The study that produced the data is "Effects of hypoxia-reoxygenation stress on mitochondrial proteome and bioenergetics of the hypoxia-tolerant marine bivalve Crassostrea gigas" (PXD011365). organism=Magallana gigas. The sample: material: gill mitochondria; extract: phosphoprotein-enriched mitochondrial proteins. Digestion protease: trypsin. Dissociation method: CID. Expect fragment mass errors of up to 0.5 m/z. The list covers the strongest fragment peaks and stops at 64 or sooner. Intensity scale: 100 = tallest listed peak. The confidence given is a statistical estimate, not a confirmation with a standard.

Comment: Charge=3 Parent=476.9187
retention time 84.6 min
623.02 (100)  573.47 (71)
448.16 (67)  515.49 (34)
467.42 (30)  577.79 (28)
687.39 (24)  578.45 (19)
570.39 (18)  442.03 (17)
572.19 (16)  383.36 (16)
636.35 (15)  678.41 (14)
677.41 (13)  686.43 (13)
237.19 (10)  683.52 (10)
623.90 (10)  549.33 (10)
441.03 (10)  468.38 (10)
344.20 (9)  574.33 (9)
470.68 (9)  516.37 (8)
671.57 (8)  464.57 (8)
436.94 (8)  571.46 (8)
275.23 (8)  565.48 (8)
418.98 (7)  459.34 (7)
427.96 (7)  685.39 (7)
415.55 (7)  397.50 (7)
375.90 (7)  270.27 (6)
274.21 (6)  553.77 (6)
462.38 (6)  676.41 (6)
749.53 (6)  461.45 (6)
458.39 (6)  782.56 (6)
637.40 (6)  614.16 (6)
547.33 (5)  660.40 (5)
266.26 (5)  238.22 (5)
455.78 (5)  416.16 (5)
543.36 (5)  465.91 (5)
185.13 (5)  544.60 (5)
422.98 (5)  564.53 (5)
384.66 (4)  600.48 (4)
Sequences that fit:
* SPVGAHMLSNFIR (0.99)
Chemical formula: C63H101N19O17S
Calculated mass: 1427.7344 Da
Error: -0.1 ppm
Observed mass: 1427.734 Da
Order taken from the database: G4-M7, S9-R13
Matched peaks: {"y5": 636.35, "y6": 749.53, "y10++": 573.47, "y11++": 623.02, "y12++": 671.57, "y12+++": 448.16, "b2": 185.13, "y7++ or b9++": 441.03, "y4 or b6": 549.33, "y5 M+1": 637.40}